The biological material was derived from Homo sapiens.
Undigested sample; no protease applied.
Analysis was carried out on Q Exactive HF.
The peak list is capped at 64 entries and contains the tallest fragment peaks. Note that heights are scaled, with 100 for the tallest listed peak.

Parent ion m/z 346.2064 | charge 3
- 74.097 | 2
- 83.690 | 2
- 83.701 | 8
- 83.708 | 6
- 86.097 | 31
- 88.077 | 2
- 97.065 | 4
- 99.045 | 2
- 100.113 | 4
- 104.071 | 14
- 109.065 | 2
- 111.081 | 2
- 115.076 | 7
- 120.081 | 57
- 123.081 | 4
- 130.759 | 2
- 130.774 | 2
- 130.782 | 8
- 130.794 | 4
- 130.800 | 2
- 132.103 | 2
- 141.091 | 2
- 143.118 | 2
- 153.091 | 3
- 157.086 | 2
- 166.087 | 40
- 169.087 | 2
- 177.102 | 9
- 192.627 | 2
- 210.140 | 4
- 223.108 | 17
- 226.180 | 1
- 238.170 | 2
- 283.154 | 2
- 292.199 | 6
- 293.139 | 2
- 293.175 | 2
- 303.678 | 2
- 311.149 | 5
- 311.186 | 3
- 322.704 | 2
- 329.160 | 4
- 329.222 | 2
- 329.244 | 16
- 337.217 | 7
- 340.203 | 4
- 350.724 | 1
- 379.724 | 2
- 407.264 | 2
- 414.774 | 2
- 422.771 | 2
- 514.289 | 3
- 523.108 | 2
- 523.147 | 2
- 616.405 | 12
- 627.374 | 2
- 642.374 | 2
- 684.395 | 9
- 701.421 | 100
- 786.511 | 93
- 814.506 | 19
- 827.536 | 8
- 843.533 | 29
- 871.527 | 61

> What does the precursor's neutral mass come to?
The m/z less the proton mass (1.00728), all multiplied by 3, is 1035.597 Da.

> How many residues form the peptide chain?
The peptide is 9 residues long.

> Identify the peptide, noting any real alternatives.
RRAFIGIGF (firm)

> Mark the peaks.
701.421 is b6, 786.511 is a7, 871.527 is b8, 120.081 is immonium F, 166.087 is y1, 86.097 is immonium L/I, 843.533 is a8, 814.506 is b7, 223.108 is y2, 684.395 is b6-NH3, 340.203 is parent-H2O^3, 514.289 is b4-NH3, 627.374 is b5-NH3, 322.704 is b5^2, 192.627 is b3^2

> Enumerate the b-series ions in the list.
b3, b5, b6, b7 and b8.

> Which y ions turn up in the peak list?
y1 and y2.

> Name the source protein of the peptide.
Adaptin ear-binding coat-associated protein 2 (NECAP2, Q9NVZ3), residues 101 to 109.